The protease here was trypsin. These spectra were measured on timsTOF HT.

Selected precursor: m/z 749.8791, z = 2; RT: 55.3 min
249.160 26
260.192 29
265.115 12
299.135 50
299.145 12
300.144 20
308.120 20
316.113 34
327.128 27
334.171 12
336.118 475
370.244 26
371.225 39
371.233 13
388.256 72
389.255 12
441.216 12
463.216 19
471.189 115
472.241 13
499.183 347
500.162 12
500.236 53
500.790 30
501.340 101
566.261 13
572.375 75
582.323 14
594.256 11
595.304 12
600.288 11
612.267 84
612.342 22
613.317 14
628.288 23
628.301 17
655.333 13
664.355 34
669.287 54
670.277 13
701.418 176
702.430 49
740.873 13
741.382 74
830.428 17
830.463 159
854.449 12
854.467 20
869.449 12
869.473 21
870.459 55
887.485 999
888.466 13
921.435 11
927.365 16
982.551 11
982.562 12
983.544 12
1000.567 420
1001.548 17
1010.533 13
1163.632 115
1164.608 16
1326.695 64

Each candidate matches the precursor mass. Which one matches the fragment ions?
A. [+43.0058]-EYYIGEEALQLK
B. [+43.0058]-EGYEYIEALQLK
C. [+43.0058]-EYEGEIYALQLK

[+43.0058]-EYYIGEEALQLK, option A.

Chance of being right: 0.90
Assigned peaks: 388.256 y3+; 501.340 y4+; 572.375 y5+; 701.418 y6+; 830.463 y7+; 887.485 y8+; 1000.567 y9+; 500.790 y9++; 1163.632 y10+; 582.323 y10++; 1326.695 y11+; 336.118 b2+; 499.183 b3+; 612.267 b4+; 669.287 b5+; 927.365 b7+; 370.244 y3-H2O+; 371.233 y3-NH3+; 869.473 y8-H2O+; 870.459 y8-NH3+; 982.562 y9-H2O+; 983.544 y9-NH3+; 655.333 y11-NH3++; 594.256 b4-H2O+; 308.120 a2+; 471.189 a3+; 740.873 p-H2O++; 316.113 int GEE; 463.216 int YIGE